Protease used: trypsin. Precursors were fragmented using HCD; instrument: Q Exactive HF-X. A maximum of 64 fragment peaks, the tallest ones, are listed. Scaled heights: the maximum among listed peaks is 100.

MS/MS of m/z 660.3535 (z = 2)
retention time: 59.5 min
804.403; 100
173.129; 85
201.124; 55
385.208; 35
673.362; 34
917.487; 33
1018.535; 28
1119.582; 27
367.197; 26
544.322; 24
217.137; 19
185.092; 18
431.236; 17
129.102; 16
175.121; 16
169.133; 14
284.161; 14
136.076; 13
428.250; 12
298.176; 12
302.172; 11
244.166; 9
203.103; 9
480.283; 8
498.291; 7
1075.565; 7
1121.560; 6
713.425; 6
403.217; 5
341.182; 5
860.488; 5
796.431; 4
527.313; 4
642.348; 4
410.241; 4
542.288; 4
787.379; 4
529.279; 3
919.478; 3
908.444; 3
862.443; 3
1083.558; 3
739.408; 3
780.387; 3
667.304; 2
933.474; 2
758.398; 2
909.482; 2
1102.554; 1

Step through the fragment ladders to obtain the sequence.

Converting the precursor at m/z 660.3535 (2+) to neutral mass gives 1318.692 Da.

The y series goes from the C-terminus, and its starting value is water plus a proton (19.018):
y1 175.121: +156.103 = R
y3 431.236: +256.115 = a gap consistent with Q + Q
y4 544.322: +113.086 = L/I
y5 673.362: +129.040 = E
y6 804.403: +131.041 = M
y7 917.487: +113.084 = L/I
y8 1018.535: +101.048 = T
y9 1119.582: +101.047 = T
Delta (MH+ - last y): 200.12 = a gap consistent with L/I + S, or T + V

b-ion series, N-terminus onward, starting at 1.007 (a proton):
b2 201.124: +200.117 = a gap consistent with L/I + S, or T + V
b3 302.172: +101.048 = T
b4 403.217: +101.045 = T

Result: [gap 200.117]TTLMEL[gap 256.115]R, incomplete where a mass is shown. L is written for L/I.

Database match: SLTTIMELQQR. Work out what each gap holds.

200.117: SL, 200.116 by calculation
256.115: QQ, 256.117 by calculation
Its calculated mass is 1318.691 Da, and the precursor gives 1318.692.

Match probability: 99%
Peak assignments: 804.403 -> y6+, 173.129 -> a2+, 201.124 -> b2+, 385.208 -> b4-H2O+, 673.362 -> y5+, 917.487 -> y7+, 1018.535 -> y8+, 1119.582 -> y9+, 544.322 -> y4+, 185.092 -> internal-TT-H2O, 431.236 -> y3+, 175.121 -> y1+, 284.161 -> b3-H2O+, 302.172 -> b3+, 203.103 -> internal-TT, 498.291 -> b5-H2O+, 403.217 -> b4+, 787.379 -> y6-NH3+, 1102.554 -> y9-NH3+